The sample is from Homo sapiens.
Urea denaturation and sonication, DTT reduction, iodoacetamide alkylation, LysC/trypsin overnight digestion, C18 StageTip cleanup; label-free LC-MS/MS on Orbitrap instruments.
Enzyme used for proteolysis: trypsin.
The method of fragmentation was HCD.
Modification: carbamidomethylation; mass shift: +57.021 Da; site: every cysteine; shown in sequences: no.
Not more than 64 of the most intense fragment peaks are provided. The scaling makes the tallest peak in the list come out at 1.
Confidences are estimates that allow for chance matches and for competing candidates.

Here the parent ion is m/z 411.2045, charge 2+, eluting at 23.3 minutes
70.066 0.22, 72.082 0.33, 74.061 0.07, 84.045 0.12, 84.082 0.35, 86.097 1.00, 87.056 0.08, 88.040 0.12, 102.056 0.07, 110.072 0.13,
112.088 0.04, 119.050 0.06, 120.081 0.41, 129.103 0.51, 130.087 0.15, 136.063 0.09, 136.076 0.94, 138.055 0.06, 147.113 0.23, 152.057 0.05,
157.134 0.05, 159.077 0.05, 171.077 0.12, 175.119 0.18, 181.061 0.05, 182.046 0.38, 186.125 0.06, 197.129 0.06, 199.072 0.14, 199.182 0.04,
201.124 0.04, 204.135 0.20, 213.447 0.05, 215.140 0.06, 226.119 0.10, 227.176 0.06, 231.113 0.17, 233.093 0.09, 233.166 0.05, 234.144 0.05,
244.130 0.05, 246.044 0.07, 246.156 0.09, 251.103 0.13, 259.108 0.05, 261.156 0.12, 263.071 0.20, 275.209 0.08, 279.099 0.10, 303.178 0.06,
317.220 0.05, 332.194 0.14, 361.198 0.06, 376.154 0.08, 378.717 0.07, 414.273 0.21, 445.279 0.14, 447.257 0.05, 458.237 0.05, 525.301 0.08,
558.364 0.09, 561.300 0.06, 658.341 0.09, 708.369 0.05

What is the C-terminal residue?
Lysine, i.e. K.

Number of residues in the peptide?
7 residues.

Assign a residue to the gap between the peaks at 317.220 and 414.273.
Observed 97.053, residue mass 97.053, matched to proline (P).

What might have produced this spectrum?
* YDEPLGK (confidence 0.99)

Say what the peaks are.
147.113 = y1; 204.135 = y2; 317.220 = y3; 414.273 = y4; 658.341 = y6; 279.099 = b2; 129.103 = y1-H2O; 130.087 = y1-NH3; 186.125 = y2-H2O; 525.301 = y5-H2O; 251.103 = a2; 70.066 = immonium P; 84.045 = immonium E-H2O; 84.082 = immonium K-NH3; 86.097 = immonium L/I; 88.040 = immonium D; 102.056 = immonium E; 136.076 = immonium Y

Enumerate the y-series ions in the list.
y1, y2, y3, y4 and y6.

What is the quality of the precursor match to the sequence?
Calc. m/z 411.2056, error -2.7 ppm.